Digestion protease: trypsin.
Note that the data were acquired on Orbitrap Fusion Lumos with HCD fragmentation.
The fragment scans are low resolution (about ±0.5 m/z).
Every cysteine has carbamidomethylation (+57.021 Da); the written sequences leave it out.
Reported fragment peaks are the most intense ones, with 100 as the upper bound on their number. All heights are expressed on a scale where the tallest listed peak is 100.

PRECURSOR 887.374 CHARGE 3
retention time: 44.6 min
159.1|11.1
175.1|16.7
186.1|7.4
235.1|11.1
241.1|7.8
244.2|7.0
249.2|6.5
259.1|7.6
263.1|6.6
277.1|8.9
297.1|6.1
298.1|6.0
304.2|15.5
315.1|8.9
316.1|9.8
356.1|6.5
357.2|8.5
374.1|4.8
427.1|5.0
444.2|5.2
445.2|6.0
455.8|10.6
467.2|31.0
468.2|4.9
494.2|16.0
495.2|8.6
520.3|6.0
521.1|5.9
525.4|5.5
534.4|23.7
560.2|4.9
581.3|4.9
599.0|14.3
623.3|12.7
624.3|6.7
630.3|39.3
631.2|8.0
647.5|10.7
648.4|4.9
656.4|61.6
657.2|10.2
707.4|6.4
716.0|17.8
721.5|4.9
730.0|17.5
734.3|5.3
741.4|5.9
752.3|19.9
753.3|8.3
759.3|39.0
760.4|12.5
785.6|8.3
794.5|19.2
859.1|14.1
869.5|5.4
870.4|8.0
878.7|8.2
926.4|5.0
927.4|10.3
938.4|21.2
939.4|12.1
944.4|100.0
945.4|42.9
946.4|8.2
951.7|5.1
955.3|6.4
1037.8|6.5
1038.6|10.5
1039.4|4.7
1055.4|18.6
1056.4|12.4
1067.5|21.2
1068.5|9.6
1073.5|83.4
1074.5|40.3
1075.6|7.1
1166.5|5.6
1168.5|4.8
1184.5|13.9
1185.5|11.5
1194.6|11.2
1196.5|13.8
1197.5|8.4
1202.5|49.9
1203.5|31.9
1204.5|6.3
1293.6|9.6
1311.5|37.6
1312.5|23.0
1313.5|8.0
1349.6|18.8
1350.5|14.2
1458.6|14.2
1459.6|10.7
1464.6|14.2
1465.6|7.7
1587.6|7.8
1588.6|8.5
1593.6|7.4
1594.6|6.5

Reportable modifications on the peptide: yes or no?
No reportable modification.

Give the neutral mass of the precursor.
2659.100 Da [(m/z − 1.00728) × 3].

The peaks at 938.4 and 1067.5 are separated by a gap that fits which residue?
The peaks are 129.1 apart, matching glutamate (E) with residue mass 129.0.

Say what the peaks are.
159.1: W immonium; 175.1: y(1); 241.1: b(2)-NH3; 304.2: y(2); 357.2: b(3); 444.2: y(6)^2; 467.2: y(3); 468.2: y(3) 13C; 494.2: b(4); 534.4: b(8)^2; 599.0: b(9)^2; 623.3: b(5); 624.3: b(5) 13C; 630.3: y(4); 631.2: y(4) 13C; 647.5: b(10)-H2O^2; 656.4: b(10)^2; 730.0: b(11)^2; 734.3: b(6)-H2O; 741.4: y(5)-H2O; 752.3: b(6); 753.3: b(6) 13C; 759.3: y(5); 760.4: y(5) 13C; 785.6: b(12)-H2O^2; 794.5: b(12)^2; 859.1: b(13)^2; 870.4: y(6)-NH3; 926.4: y(7)-H2O; 927.4: y(7)-NH3; 938.4: b(7); 939.4: b(7) 13C; 944.4: y(7); 945.4: y(7) 13C; 955.3: y(14)^2; 1055.4: y(8)-H2O; 1067.5: b(8); 1068.5: b(8) 13C; 1073.5: y(8); 1074.5: y(8) 13C; 1168.5: a(9); 1184.5: y(9)-H2O; 1196.5: b(9); 1197.5: b(9) 13C; 1202.5: y(9); 1203.5: y(9) 13C; 1293.6: b(10)-H2O; 1311.5: b(10); 1312.5: b(10) 13C; 1349.6: y(10); 1350.5: y(10) 13C; 1458.6: b(11); 1459.6: b(11) 13C; 1464.6: y(11); 1465.6: y(11) 13C; 1587.6: b(12); 1588.6: b(12) 13C; 1593.6: y(12); 1594.6: y(12) 13C

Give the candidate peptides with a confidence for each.
  KEVHEEWEEDFEEGQEYYER (secure, 99%)

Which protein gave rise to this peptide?
Titin (TTN, Q8WZ42), residues 10037 to 10056.